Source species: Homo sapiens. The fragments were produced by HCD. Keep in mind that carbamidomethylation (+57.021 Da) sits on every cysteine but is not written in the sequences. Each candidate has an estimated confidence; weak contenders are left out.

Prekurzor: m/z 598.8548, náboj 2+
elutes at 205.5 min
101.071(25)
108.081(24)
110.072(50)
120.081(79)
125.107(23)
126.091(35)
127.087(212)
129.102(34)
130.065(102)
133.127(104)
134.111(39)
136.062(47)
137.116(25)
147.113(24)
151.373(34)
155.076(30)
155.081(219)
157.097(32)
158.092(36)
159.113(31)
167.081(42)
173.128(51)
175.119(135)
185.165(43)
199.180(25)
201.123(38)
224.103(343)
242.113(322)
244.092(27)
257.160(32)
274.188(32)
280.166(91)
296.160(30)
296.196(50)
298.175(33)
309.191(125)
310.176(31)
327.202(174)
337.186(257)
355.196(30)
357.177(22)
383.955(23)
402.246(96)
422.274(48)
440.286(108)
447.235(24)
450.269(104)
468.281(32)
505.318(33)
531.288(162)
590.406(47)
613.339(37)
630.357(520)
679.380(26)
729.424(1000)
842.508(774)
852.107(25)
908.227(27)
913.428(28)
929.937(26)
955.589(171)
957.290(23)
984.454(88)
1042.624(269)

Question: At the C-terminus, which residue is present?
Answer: Arginine, written R.

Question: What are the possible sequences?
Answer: GPSLLVVEQVR - 0.99

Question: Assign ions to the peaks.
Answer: 101.071 = Q immonium, 127.087 = a2, 155.081 = b2, 158.092 = y1-17, 173.128 = int(SL-28), 175.119 = y1, 201.123 = int(SL), 224.103 = b3-18, 242.113 = b3, 257.160 = y2-17, 274.188 = y2, 280.166 = int(PSL-18), 298.175 = int(PSL), 327.202 = a4, 337.186 = b4-18, 355.196 = b4, 357.177 = int(VEQ), 402.246 = y3, 440.286 = a5, 450.269 = b5-18, 468.281 = b5, 531.288 = y4, 630.357 = y5, 729.424 = y6, 842.508 = y7, 955.589 = y8, 1042.624 = y9

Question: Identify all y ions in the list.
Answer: y1, y2, y3, y4, y5, y6, y7, y8 and y9.

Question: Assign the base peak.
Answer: m/z 729.424, ion y6, the last 6 residues (VVEQVR), charge 1+.

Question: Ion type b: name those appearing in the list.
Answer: b2, b3, b4 and b5.